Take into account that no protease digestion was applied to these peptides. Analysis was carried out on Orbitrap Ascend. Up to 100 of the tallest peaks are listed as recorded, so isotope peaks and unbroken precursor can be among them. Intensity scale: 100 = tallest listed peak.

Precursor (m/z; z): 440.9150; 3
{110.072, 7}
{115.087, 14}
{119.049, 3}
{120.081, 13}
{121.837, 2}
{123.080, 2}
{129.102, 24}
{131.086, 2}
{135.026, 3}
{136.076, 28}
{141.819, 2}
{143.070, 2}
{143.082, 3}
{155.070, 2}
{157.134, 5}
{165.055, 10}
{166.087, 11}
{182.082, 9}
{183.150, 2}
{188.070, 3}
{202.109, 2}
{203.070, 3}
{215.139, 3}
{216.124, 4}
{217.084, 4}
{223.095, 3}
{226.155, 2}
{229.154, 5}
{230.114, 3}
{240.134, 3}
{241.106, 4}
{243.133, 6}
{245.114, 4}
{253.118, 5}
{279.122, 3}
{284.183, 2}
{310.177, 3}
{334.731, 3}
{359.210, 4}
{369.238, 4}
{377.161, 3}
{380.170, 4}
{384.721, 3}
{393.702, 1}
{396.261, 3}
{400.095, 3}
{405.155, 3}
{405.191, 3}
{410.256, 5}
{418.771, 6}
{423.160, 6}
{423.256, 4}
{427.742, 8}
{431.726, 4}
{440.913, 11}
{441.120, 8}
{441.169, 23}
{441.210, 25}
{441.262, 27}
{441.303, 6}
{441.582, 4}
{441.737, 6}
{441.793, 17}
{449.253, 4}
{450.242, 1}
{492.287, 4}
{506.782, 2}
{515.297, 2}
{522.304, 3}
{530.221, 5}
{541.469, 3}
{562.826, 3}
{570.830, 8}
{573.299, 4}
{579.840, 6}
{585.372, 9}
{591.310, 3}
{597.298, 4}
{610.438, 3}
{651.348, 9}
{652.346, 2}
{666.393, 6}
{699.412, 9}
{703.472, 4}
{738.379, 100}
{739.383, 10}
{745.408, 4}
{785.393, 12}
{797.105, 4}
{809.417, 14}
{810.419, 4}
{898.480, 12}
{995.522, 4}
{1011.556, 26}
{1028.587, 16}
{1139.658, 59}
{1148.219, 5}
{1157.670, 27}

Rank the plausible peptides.
#1 REDEVRLLKY, high, 98%

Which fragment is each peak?
b9 1139.658
immonium Y 136.076
b8 1011.556
b7 898.480
b6 785.393
parent(3+) 440.913
y1 182.082
b4 530.221
y3 423.256
y2 310.177
y6(2+) 396.261
Likely also present: AASERLSF/2 at m/z 440.73, with b2 143.082, y1 166.087, b3 230.114, y2 253.118, y4 522.304, y5 651.348, y6 738.379, y7 809.417